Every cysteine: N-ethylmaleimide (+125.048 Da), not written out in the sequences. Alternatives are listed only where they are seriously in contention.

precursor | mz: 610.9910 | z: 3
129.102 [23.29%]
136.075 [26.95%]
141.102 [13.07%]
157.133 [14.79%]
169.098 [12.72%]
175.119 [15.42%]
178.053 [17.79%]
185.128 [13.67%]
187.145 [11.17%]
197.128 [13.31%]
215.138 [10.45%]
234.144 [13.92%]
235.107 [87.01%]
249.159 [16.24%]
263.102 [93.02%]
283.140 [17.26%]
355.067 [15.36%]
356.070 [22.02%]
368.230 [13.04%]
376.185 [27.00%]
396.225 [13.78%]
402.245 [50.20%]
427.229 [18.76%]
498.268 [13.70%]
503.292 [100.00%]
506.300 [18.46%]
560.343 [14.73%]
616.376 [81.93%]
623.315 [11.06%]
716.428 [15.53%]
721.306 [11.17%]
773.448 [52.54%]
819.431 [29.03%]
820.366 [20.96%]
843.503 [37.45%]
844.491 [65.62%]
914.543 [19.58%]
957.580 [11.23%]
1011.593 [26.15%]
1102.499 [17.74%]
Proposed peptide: LYGEEEVPAGGIITGIGR, probability 99%
Explained intensity: 43%
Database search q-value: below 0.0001
Protein match: Methylcrotonoyl-CoA carboxylase beta chain, mitochondrial (Mccc2, Q5XIT9)
Protein's organism: Rattus norvegicus
Order not shown by the fragments: L1-E6, G15-G17
Matched peaks:
mz,ion
503.29,y5
616.38,y6
402.25,y4
843.50,y9
136.08,imm(Y)
1011.59,y11
820.37,b7
914.54,y10
506.30,y11(2+)
1102.50,b11
283.14,int. PAGG
249.16,a2
175.12,y1
396.23,int. PAGGI
721.31,b6

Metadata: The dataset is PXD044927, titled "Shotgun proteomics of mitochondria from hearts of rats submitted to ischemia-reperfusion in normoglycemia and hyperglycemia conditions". Sample from Rattus norvegicus. The sample: material: cardiac mitochondria; treatment: ex vivo ischemia-reperfusion; medium: hyperglycemic Krebs-Henseleit buffer. Cleaved with trypsin. The experiment used Q Exactive HF as its mass spectrometer.